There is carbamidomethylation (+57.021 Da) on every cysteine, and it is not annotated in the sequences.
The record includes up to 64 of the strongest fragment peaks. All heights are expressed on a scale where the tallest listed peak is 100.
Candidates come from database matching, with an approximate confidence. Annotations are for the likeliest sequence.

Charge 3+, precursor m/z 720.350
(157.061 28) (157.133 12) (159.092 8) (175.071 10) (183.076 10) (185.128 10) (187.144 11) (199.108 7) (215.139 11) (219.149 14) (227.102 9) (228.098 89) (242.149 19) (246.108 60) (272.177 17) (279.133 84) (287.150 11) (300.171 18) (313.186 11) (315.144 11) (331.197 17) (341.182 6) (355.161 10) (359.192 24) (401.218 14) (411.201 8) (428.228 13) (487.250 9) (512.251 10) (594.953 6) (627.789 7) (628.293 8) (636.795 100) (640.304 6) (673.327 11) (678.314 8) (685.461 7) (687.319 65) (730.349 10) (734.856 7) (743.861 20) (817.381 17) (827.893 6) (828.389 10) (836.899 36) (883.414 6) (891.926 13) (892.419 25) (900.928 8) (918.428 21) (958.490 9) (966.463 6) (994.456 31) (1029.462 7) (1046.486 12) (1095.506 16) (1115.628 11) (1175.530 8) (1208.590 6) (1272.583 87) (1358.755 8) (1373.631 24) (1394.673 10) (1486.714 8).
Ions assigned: [(279.133, "y2"), (730.349, "y6"), (817.381, "y7"), (918.428, "y8"), (1046.486, "y9"), (1175.530, "y10"), (1272.583, "y11"), (636.795, "y11^2+"), (1373.631, "y12"), (687.319, "y12^2+"), (743.861, "y13^2+"), (836.899, "y14^2+"), (900.928, "y15^2+"), (175.071, "b2"), (246.108, "b3"), (359.192, "b4"), (487.250, "b5"), (673.327, "b6"), (1486.714, "b14"), (1029.462, "y9-NH3"), (627.789, "y11-H2O^2+"), (678.314, "y12-H2O^2+"), (734.856, "y13-H2O^2+"), (827.893, "y14-H2O^2+"), (828.389, "y14-NH3^2+"), (891.926, "y15-H2O^2+"), (892.419, "y15-NH3^2+"), (157.061, "b2-H2O"), (228.098, "b3-H2O"), (341.182, "b4-H2O"), (331.197, "a4"), (157.133, "int(AL-CO)"), (185.128, "int(AL)"), (187.144, "int(LT-CO)"), (199.108, "int(TP)"), (215.139, "int(LT)"), (227.102, "int(PE)"), (242.149, "int(LQ)"), (272.177, "int(WL-CO)"), (287.150, "int(QW-CO)"), (300.171, "int(WL)"), (313.186, "int(ALQ)"), (315.144, "int(QW)"), (355.161, "int(PEQ)"), (401.218, "int(WLT)"), (428.228, "int(LQW)"), (159.092, "W immonium"), (628.293, "y11-H2O^2+ isotope")]
Proposed peptide: SSALQWLTPEQTSGKEHPY
P(correct): 0.99
Mods: none
Chemical formula: C96H143N25O32
Monoisotopic mass: 2158.0331 Da
Bonds covered: 14 of 18
Protein: Leukotriene A-4 hydrolase (LTA4H, P09960)
Residues the ladder does not order: K15-H17, P18-Y19

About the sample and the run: Sample from Homo sapiens. Sample details: material: lung tissue; clinical group: lung adenocarcinoma tumor; method: nanoLC-MS/MS, Q Exactive Plus, data-dependent, label-free. Tandem mass spectra were obtained by HCD.